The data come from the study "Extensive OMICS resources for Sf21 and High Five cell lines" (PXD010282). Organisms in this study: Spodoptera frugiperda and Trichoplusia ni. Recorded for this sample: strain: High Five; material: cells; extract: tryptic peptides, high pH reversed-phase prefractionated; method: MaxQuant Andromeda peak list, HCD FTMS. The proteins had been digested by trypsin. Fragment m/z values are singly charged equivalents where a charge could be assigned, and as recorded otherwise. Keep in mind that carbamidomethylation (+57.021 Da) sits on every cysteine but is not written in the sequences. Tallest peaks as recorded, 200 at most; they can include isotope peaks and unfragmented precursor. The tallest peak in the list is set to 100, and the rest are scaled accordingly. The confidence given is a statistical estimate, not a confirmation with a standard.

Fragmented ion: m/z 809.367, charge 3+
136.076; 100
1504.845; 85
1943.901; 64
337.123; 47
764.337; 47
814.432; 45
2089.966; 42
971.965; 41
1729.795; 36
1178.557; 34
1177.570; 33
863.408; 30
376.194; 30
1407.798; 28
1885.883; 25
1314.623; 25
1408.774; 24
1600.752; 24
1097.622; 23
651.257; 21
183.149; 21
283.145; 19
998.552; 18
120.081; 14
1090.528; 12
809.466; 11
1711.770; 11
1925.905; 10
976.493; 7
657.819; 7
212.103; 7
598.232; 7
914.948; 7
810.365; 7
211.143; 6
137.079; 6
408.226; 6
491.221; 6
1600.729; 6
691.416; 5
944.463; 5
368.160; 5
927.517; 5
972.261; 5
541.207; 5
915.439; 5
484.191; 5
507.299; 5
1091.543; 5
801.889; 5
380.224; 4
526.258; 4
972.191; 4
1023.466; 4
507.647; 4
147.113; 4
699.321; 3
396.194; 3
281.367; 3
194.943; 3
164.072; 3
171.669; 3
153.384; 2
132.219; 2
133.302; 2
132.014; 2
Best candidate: [Acetyl]-MYFGGVEGGATHSNLVICDGSGR
Reliability: firm, 99%
Lower-ranked matches: -
Elemental formula: C102H156N30O35S2
Calculated monoisotopic mass: 2425.0791 Da
Intensity explained: 55%
Cleavages seen: 15 of 22
From protein: N-acetyl-D-glucosamine kinase (LOC113495493, A0A7E5VPI1)
Residues: 1-23
Protein's organism: Trichoplusia ni
Measured neutral mass: 2425.079 Da
Order taken from the database: M1-Y2, G8-T11, G20-R23
Peak labels:
mz,ion
136.076,immonium Y
337.123,b2
764.337,y7
2089.966,y21
971.965,y20^2
1729.795,y17
1177.570,y11
863.408,y8
376.194,y4
1885.883,y19
1314.623,y12
1600.752,y16
651.257,y6
120.081,immonium F
1090.528,y10
1711.770,y17-H2O
1925.905,y20-NH3
976.493,y9
657.819,y12^2
598.232,b5
914.948,y18^2
137.079,immonium Y iso1
491.221,y5
368.160,YFG internal
541.207,b4
484.191,b3
699.321,y13-H2O^2